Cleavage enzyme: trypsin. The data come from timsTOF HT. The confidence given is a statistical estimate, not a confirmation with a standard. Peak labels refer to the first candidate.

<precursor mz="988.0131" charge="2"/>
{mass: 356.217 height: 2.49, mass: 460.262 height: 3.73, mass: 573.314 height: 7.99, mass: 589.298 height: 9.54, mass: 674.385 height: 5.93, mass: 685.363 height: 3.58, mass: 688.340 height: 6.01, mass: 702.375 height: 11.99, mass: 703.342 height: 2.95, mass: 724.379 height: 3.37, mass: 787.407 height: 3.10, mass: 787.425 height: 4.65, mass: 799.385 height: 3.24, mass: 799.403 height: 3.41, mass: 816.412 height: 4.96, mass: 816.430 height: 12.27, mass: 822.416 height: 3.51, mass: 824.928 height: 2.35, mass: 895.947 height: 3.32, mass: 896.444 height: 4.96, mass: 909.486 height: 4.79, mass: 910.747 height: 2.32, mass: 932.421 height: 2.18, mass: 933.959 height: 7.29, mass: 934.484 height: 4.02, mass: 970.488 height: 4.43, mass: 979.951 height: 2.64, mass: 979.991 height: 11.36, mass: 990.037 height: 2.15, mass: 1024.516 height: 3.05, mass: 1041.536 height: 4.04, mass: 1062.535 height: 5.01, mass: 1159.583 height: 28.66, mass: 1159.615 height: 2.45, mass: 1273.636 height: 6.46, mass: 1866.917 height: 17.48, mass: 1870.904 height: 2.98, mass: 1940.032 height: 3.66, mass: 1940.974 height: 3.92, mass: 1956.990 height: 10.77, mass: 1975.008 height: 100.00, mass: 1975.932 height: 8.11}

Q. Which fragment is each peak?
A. 460.262 b(4)+, 573.314 y(5)+, 589.298 b(5)+, 674.385 a(6)+, 685.363 b(6)-NH3+, 688.340 y(6)+, 702.375 b(6)+, 787.407 y(7)+, 799.403 b(7)-NH3+, 816.430 b(7)+, 822.416 y(15)++, 895.947 y(16)++, 896.444 b(8)-NH3+, 934.484 y(8)+, 970.488 b(9)+, 1024.516 b(10)-NH3+, 1041.536 b(10)+, 1062.535 y(10)+, 1159.583 y(11)+, 1273.636 y(12)+, 1975.008 precursor+

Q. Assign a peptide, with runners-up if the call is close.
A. LAFQELNPGAFVDGNINR
Match confidence: near certain
Alternatives: nothing close